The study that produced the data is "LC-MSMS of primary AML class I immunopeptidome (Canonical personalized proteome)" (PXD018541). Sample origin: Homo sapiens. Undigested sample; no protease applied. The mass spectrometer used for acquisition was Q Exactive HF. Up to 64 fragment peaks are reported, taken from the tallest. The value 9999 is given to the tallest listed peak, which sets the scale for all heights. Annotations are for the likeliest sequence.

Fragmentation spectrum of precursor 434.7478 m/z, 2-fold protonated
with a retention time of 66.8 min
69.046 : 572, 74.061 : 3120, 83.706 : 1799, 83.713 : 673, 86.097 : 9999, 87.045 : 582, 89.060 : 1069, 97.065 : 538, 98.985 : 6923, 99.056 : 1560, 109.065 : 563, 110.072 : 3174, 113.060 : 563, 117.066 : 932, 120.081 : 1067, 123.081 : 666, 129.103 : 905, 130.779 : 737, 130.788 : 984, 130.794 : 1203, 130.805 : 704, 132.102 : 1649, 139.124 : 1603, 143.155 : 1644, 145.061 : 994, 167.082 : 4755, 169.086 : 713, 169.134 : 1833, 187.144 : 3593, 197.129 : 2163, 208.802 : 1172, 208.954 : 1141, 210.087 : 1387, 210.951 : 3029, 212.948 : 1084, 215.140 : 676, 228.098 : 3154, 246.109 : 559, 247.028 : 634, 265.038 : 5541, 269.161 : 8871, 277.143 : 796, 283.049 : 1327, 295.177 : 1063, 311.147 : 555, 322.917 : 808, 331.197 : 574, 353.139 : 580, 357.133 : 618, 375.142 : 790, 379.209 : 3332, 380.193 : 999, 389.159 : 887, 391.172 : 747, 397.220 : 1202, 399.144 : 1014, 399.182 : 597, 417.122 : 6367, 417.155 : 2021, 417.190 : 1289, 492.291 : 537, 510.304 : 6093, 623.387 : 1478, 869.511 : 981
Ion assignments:
74.061  imm T
86.097  imm L/I
110.072  imm H
117.066  a_2
132.102  y_1
145.061  b_2
228.098  b_3-18
246.109  b_3
269.161  y_2
379.209  y_3-18
380.193  y_3-17
397.220  y_3
492.291  y_4-18
510.304  y_4
623.387  y_5
Peptide call: GSTILQHI (99%)
Modified residues: none
Theoretical neutral mass: 867.4814 Da
Mass error: -0.4 ppm
Matched intensity: 39%
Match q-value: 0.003
Protein's organism: Homo sapiens
Measured neutral mass: 867.481 Da
Residues whose order the peaks leave open: G1-S2